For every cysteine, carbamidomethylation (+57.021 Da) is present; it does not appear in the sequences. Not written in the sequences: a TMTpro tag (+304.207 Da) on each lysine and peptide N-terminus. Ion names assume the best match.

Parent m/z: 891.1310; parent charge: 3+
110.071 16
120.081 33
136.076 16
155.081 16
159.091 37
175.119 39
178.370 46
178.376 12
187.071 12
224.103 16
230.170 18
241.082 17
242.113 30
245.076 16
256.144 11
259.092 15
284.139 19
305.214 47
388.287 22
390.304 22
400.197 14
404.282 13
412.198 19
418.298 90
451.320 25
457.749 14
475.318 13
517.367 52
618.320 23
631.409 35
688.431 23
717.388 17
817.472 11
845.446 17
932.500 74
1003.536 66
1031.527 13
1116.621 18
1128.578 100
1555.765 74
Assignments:
| m/z | ion |
|---|---|
| 155.081 | internal PG |
| 159.091 | imm. W |
| 175.119 | y_1 |
| 187.071 | internal GE |
| 224.103 | internal PGS-H2O |
| 242.113 | internal PGS |
| 245.076 | internal ED |
| 256.144 | internal WP-CO |
| 284.139 | internal WP |
| 305.214 | whole tag |
| 390.304 | a_1 |
| 400.197 | y_3-H2O |
| 412.198 | internal PWQ |
| 418.298 | b_1 |
| 517.367 | b_2 |
| 618.320 | y_5 |
| 631.409 | b_3 |
| 688.431 | b_4 |
| 717.388 | y_6 |
| 817.472 | b_5 |
| 845.446 | y_7 |
| 932.500 | b_6 |
| 1003.536 | b_7 |
| 1031.527 | y_8 |
| 1116.621 | b_8 |
| 1128.578 | y_9 |
| 1555.765 | y_13 |
Best hit: IVNGEDAIPGSWPWQVSLQDR
Certainty: 0.99
Calculated mass: 2670.3727 Da
Precursor mass error: -0.6 ppm
From protein: Chymotrypsinogen B (Ctrb1, Q9CR35)
Protein's organism: Mus musculus
Measured neutral mass: 2670.371 Da
Stretches of unproven order: P9-W12, S17-D20

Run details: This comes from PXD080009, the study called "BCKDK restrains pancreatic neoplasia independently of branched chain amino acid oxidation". Taxon: Mus musculus. Mouse pancreas tissue from a KRAS G12D PanIN model was analysed to study the role of BCKDK and BCKDH complex loss in pancreatic neoplasia. Phosphopeptides were enriched and quantified with TMT 16-plex labelling. The digestion used trypsin. Recorded with HCD fragmentation (instrument: Orbitrap Fusion Lumos).